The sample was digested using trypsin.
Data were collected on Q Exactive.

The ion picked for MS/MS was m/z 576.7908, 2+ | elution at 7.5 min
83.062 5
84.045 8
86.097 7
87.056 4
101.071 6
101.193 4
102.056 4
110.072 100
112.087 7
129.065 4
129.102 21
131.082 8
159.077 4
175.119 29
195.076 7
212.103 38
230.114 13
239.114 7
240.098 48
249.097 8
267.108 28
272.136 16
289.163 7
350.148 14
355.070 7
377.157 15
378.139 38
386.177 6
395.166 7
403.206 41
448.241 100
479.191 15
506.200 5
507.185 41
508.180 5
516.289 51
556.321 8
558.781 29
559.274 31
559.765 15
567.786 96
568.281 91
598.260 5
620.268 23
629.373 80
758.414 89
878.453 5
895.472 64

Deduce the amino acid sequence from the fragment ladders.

The precursor ion (m/z 576.7908, charge 2+) has a neutral mass of 1151.567 Da.

y-ion series, C-terminus onward, starting at 19.018 (water plus a proton):
y1 175.119: +156.101 = R
y2 289.163: +114.044 = N
y3 403.206: +114.043 = N
y4 516.289: +113.083 = L/I
y5 629.373: +113.084 = L/I
y6 758.414: +129.041 = E
y7 895.472: +137.058 = H
Spacing between the final y ion and MH+: 257.10 = a gap (could be A + W, or C(+57.02) + P, or E + Q, in either order)

These steps get as far as <gap 257.10>HELLNNR, leaving the gaps open. I and L are not distinguished.

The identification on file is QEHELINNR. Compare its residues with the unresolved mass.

QE accounts for the 257.10 gap (calc. 257.101).
The whole peptide comes to 1151.568 Da, against 1151.567 measured.

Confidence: 99%
Labelled peaks: {"175.119": "y1+", "289.163": "y2+", "403.206": "y3+", "516.289": "y4+", "629.373": "y5+", "758.414": "y6+", "895.472": "y7+", "448.241": "y7++", "395.166": "b3+", "272.136": "y2-NH3+", "386.177": "y3-NH3+", "878.453": "y7-NH3+", "240.098": "b2-H2O+", "377.157": "b3-H2O+", "378.139": "b3-NH3+", "506.200": "b4-H2O+", "507.185": "b4-NH3+", "620.268": "b5-NH3+", "101.071": "a1+", "230.114": "a2+", "567.786": "parent-H2O++", "568.281": "parent-NH3++", "239.114": "int EH-CO", "249.097": "int EH-H2O", "267.108": "int EH", "84.045": "imm E-H2O", "86.097": "imm L/I", "87.056": "imm N", "102.056": "imm E", "110.072": "imm H", "112.087": "imm R-NH3"}